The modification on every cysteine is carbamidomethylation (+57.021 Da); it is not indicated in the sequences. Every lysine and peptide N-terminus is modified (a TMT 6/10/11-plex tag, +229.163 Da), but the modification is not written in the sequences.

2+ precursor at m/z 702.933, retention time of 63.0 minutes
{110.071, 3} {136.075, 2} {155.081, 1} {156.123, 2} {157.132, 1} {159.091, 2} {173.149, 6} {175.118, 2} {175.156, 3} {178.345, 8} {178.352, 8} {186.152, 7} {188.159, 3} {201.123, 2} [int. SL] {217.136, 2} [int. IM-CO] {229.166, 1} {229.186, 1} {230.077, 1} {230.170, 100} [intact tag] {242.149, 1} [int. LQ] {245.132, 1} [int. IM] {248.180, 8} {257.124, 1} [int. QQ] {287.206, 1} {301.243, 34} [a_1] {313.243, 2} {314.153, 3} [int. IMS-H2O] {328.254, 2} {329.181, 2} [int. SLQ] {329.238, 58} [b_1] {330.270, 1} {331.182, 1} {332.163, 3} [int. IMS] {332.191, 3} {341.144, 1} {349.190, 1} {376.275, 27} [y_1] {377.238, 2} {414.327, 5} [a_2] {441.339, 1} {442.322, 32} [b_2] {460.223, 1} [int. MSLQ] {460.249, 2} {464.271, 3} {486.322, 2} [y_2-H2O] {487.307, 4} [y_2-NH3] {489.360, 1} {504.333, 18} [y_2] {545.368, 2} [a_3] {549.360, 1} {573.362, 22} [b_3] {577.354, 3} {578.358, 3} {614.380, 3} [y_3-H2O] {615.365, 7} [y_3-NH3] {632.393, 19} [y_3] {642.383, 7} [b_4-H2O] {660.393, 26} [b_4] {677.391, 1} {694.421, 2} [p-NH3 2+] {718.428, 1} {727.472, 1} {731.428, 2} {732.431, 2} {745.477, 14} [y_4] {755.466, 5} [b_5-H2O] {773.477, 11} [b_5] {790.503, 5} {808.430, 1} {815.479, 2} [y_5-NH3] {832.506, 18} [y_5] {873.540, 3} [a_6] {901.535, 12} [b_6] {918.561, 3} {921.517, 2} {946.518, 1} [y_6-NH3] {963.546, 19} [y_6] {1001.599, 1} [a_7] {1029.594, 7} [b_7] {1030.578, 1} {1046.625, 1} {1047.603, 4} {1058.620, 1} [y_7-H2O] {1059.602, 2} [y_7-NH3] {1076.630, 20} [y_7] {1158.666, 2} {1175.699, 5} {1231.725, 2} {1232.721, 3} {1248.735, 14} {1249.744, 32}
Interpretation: VIMSLQQK (very high)
Modified residues: only the fixed ones
Chemical formula: C57[13C]8H115N13[15N]2O16S
Calculated monoisotopic mass: 1403.8576 Da
Intensity explained: 74%
Observed mass: 1403.851 Da
Order taken from the database: none

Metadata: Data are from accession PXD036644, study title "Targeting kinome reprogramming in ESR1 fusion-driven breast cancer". The study covers Homo sapiens and Mus musculus. Experimental condition: material: patient-derived xenograft tumor; clinical group: ER-positive breast cancer; fraction: 04. The proteins underwent trypsin digestion. For these measurements the instrument was LTQ Orbitrap and fragmentation was done by HCD.